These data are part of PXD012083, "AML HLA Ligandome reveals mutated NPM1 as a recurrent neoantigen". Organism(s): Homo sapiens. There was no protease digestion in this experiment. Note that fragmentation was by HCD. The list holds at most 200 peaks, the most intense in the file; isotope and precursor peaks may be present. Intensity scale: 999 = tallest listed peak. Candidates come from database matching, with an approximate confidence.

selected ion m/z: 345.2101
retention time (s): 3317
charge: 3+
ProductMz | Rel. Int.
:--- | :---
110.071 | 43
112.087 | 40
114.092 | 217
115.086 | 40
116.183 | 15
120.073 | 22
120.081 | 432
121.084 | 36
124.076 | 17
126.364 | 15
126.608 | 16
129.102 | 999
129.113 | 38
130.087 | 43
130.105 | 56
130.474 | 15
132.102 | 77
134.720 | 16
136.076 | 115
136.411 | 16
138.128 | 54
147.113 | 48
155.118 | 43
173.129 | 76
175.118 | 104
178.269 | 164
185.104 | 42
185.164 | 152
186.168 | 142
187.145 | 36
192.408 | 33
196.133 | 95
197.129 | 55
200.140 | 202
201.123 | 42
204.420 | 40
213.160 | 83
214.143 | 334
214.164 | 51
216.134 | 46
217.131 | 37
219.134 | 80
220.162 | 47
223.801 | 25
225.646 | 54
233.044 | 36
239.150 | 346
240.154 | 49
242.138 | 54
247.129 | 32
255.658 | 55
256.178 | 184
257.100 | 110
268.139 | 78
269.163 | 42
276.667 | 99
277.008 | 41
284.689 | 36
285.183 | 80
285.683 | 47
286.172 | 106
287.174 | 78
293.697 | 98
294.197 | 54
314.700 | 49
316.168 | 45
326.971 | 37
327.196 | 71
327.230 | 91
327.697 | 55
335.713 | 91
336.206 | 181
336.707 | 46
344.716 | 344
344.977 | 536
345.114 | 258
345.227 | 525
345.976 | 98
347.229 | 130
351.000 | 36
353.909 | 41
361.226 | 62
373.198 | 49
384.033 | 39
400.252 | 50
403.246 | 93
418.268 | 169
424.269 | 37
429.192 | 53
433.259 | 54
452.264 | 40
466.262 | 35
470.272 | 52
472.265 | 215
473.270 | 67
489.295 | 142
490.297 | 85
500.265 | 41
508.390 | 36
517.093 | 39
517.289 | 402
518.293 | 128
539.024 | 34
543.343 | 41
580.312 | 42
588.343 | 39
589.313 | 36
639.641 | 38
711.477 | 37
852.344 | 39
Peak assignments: 112.09: immonium R-NH3, 114.09: y(1)-H2O, 120.08: b(2)-NH3++, 129.11: immonium R, 132.10: y(1), 201.12: y(2)-H2O, 219.13: y(2), 239.15: b(2)-NH3, 240.15: b(2)-NH3 isotope, 256.18: b(2), 269.16: int AKS-H2O, 287.17: int AKS, 347.23: y(3), 400.25: y(4)-H2O, 403.25: b(3), 418.27: y(4), 489.30: a(4), 490.30: a(4) isotope, 500.27: b(4)-NH3, 517.29: b(4), 518.29: b(4) isotope
Leading candidate: VRFNVAKSL
P(correct): 0.99
Calculated mass: 1032.6080 Da
Precursor mass error: +0.4 ppm
Cleavages seen: 7 of 8
Residues the ladder does not order: V1-R2